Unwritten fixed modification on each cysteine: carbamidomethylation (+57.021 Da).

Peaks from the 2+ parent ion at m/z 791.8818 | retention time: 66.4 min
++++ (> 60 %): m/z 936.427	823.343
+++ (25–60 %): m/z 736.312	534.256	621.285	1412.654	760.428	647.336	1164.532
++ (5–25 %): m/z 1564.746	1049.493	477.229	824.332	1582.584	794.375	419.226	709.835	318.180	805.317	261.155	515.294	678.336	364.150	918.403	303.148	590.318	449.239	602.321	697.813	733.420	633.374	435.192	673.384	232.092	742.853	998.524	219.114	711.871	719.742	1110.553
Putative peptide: VAFTDILSDGSSENK
Conf.: almost certain, 99%
Modified residues: none; Calculated monoisotopic mass: 1581.7522 Da; Bond coverage: 10 of 14; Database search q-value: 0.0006; Observed mass: 1581.749 Da; Specificity: one end was not made by the enzyme
Peaks accounted for: 261.155 [y2]; 477.229 [y4]; 621.285 [y6]; 736.312 [y7]; 823.343 [y8]; 936.427 [y9]; 1049.493 [y10]; 1164.532 [y11]; 1412.654 [y13]; 318.180 [b3]; 419.226 [b4]; 534.256 [b5]; 647.336 [b6]; 760.428 [b7]; 805.317 [y8-H2O]; 918.403 [y9-H2O]; 697.813 [y13-H2O++]; 219.114 [int AF]; 232.092 [int GSS]; 364.150 [int FTD]

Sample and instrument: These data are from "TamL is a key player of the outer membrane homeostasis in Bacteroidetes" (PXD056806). The sample material stems from Flavobacterium johnsoniae. Sample details: medium: CYE medium. The proteins had been digested by trypsin. The instrument used was timsTOF Pro.